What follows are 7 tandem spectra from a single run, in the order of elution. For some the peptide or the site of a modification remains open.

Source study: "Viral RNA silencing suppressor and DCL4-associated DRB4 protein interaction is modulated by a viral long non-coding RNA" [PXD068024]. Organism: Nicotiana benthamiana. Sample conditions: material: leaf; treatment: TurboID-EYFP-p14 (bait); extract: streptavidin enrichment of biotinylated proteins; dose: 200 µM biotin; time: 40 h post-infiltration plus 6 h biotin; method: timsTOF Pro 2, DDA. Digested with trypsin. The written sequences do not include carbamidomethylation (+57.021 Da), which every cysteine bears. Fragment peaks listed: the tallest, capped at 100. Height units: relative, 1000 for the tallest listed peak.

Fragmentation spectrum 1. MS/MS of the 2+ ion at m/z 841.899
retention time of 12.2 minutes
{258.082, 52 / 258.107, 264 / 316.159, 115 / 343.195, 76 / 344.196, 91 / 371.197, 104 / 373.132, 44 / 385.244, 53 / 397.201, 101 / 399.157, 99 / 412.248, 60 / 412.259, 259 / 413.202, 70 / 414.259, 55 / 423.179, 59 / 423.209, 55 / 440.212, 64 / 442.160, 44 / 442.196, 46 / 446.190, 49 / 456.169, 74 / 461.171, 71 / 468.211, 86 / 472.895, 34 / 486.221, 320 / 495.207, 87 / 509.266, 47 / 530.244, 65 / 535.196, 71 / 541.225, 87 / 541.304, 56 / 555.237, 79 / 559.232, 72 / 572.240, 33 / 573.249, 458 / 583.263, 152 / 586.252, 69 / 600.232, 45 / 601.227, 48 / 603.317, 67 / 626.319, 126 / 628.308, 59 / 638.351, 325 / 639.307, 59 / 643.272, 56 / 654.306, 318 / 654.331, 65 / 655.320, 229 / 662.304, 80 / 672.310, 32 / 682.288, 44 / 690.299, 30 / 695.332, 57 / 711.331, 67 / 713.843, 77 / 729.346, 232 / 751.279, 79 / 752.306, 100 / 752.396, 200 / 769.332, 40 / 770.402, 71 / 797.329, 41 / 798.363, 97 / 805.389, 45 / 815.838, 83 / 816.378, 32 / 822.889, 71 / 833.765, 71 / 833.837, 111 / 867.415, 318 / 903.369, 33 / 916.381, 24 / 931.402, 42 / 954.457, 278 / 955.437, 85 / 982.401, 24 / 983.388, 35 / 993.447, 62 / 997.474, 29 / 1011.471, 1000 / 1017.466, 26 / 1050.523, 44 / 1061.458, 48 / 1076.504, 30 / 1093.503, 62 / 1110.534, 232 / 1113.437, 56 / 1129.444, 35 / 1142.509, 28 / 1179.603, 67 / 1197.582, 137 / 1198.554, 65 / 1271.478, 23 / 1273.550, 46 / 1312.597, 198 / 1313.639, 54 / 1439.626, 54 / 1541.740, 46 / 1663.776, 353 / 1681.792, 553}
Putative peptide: (pyro)-QRAM(ox)SRSSIEAEYR - 0.35 or anything else - 0.65
Assignments: b4-H2O = 468.211, b4 = 486.221, b5-H2O = 555.237, b5 = 573.249, b6-H2O = 711.331, b6 = 729.346, b7-H2O = 798.363, b7 = 816.378, y7 = 867.415, y8 = 954.457, y9 = 1110.534, y10 = 1197.582, b11-H2O = 1198.554

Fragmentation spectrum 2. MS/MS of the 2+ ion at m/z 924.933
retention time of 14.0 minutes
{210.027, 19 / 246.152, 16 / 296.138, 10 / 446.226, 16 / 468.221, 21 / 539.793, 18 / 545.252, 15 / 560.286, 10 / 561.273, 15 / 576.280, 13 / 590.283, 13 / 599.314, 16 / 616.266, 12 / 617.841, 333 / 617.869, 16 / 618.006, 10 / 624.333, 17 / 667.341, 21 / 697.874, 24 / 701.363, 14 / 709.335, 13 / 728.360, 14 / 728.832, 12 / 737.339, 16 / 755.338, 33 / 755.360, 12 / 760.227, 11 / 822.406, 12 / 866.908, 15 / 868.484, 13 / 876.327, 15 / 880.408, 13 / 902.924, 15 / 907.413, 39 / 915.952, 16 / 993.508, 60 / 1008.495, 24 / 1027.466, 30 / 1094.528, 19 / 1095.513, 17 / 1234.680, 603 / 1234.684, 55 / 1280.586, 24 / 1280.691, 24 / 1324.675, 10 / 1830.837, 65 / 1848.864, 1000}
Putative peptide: none found

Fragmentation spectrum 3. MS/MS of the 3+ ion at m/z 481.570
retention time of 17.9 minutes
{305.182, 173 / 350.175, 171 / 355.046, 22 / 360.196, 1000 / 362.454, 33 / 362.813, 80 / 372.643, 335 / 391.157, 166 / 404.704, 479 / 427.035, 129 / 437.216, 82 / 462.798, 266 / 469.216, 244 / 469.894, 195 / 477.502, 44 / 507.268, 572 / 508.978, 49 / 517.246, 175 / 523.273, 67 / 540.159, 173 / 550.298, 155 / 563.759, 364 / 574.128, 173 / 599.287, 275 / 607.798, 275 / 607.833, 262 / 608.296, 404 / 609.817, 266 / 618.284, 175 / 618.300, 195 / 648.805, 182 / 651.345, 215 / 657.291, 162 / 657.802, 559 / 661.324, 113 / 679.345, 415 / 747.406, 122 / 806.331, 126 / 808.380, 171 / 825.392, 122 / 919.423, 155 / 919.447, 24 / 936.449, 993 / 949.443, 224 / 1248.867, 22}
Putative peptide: LDAHLEEQFGAGR - 0.98
Bond coverage: 7 of 12
Order taken from the database: L1-D2, A3-H4, G10-R13
Assignments: y4 = 360.196, b4 = 437.216, y5 = 507.268, b5 = 550.298, y10-NH3++ = 563.759, y11-NH3++ = 599.287, y11++ = 607.798, y11++ 13C = 608.296, y6-NH3 = 618.300, a6 = 651.345, b6-H2O = 661.324, b6 = 679.345, b7 = 808.380, b8-NH3 = 919.423, b8 = 936.449

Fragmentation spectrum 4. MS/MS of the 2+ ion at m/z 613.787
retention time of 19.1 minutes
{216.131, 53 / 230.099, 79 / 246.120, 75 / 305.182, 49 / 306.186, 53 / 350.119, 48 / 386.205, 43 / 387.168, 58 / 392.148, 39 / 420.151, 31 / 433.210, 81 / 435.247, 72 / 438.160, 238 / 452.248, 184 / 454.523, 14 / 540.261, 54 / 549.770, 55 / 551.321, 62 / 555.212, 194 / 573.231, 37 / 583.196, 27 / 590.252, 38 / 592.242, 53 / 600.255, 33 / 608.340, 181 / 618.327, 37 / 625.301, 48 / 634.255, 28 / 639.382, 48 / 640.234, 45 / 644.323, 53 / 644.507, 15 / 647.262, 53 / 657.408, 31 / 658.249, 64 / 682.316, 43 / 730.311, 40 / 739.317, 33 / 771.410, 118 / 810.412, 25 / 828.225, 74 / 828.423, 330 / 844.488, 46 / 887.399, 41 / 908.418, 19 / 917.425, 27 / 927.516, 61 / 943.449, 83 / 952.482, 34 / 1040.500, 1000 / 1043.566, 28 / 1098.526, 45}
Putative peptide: no peptide assigned

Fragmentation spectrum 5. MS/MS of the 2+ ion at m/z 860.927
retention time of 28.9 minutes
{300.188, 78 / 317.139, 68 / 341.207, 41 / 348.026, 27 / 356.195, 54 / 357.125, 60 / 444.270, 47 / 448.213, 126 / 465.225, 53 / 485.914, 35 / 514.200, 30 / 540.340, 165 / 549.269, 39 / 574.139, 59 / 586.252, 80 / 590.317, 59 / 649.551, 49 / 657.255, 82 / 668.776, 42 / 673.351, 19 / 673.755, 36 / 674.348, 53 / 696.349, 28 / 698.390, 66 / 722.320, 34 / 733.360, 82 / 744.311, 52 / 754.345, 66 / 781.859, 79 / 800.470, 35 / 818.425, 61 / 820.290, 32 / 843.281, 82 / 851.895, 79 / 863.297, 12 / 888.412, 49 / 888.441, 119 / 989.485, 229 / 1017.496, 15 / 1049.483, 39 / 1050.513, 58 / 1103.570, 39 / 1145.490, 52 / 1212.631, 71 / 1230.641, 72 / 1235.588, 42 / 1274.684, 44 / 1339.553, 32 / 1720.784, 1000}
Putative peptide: no peptide assigned

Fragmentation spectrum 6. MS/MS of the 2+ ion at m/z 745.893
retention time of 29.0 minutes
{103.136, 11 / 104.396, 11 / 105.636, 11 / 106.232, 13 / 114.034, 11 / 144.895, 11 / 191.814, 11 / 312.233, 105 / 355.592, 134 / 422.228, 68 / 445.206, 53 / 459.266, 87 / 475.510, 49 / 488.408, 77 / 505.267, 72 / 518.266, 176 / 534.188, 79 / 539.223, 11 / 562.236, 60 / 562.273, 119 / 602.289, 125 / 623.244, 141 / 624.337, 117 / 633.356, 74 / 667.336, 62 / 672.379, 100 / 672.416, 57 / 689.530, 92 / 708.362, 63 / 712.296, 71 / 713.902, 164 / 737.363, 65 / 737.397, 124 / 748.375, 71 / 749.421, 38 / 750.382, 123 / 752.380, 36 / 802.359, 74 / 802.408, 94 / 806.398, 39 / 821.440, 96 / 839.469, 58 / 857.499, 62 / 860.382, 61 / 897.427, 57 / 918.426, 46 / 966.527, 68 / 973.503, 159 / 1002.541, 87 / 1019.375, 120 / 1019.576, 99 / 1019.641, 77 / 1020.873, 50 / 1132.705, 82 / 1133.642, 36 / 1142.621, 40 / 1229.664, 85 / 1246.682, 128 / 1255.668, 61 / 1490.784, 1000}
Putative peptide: unknown

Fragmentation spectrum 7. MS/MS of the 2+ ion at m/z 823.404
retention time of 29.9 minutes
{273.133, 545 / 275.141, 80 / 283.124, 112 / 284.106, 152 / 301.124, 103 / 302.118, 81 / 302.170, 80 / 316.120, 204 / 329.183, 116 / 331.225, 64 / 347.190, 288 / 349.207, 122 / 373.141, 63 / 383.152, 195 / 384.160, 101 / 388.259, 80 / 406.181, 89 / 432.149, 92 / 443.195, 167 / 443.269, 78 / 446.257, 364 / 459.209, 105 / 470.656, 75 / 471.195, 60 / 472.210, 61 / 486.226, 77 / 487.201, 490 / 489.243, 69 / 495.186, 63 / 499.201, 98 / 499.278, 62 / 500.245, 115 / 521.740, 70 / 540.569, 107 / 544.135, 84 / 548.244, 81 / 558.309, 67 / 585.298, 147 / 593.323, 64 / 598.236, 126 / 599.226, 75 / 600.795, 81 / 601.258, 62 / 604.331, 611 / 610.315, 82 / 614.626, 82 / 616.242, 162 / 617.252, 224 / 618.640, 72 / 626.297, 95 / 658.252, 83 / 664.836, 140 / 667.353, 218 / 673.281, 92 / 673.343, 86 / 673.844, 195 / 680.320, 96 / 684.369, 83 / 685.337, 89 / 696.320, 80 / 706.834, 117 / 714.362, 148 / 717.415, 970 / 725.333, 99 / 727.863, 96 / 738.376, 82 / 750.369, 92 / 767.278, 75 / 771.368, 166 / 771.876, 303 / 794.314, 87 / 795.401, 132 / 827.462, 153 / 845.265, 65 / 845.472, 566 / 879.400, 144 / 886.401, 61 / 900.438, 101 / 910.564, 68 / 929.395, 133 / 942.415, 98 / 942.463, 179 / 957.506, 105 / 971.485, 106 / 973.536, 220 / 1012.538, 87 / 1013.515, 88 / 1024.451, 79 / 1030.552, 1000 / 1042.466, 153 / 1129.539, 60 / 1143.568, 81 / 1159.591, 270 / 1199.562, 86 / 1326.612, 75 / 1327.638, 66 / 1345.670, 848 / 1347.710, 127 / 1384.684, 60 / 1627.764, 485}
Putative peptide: no peptide assigned